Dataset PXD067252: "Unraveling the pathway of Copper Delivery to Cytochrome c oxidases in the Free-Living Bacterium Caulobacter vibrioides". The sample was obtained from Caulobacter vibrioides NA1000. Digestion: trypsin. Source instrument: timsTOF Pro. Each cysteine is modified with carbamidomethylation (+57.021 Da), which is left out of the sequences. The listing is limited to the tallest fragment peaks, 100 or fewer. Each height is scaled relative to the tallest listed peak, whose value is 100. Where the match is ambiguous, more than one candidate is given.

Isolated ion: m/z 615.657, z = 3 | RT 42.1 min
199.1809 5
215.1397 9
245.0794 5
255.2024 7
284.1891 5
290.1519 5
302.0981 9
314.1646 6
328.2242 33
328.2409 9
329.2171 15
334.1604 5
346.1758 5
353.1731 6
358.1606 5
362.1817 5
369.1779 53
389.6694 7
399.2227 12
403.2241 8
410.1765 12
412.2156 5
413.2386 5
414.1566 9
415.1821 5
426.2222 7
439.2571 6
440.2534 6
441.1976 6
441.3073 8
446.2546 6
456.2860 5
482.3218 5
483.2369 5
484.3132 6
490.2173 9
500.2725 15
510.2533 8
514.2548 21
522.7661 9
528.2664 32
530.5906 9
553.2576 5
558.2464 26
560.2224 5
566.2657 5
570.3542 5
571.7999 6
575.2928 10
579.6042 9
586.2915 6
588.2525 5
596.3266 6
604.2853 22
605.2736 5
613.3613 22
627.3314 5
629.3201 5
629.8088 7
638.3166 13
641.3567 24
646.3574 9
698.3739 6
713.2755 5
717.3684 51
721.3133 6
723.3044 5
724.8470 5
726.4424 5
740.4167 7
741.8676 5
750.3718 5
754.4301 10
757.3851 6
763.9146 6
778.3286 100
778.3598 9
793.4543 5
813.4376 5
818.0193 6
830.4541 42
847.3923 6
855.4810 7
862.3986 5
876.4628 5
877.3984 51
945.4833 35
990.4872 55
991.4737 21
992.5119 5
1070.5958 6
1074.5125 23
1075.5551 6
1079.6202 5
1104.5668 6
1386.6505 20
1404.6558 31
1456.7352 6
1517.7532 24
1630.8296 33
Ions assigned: y4 = 558.2464 | y5 +Y = 721.3133 | y6 +G = 778.3286 | y6^2 = 389.6694 | y7 +V = 877.3984 | y8 +L = 990.4872 | y11^2 +DGI = 638.3166 | y12 +E = 1404.6558 | y13 +I = 1517.7532 | y14 +L = 1630.8296 | b2 +TI = 215.1397 | b3 +L = 328.2242 | b4 +I = 441.3073 | b5 +E = 570.3542 | b8 +DGI = 855.4810 | y3-NH3 = 410.1765 | y10-H2O^2 = 571.7999 | y11-NH3^2 = 629.8088 | y12-H2O = 1386.6505 | y13-H2O^2 = 750.3718 | int(EDG) = 302.0981 | int(IED) = 358.1606 | int(DGIL) = 399.2227 | int(IEDG) = 415.1821
Ranked matches:
1. TILIEDGILVGYMHDR [99%]
Mods: none | Formula: C82H133N21O25S | Calculated monoisotopic mass: 1843.9502 Da | Cleavages seen: 9 of 15 | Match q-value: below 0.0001 | Organism: Caulobacter vibrioides
Further peaks fit a co-eluting peptide: GVEDLLDQWR [z=2] - b5 = 514.2548 | y4 = 604.2853 | y5 = 717.3684 | y6 = 830.4541 | y7 = 945.4833